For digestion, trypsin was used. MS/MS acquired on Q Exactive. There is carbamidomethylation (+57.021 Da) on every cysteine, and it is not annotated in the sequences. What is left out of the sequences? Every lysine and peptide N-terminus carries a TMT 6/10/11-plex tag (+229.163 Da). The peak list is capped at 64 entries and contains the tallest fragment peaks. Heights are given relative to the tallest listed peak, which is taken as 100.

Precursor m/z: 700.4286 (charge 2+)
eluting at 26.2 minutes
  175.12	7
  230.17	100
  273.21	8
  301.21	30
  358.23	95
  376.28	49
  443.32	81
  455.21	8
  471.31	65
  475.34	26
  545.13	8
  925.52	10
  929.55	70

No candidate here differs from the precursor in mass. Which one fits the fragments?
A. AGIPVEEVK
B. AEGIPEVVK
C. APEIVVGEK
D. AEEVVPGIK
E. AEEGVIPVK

Option A.

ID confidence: high, 99%
Peak annotations: 230.17 whole tag | 358.23 b2 | 443.32 a3 | 929.55 y6 | 471.31 b3 | 376.28 y1 | 301.21 b1 | 475.34 y2 | 925.52 b7 | 273.21 a1 | 455.21 PVEE internal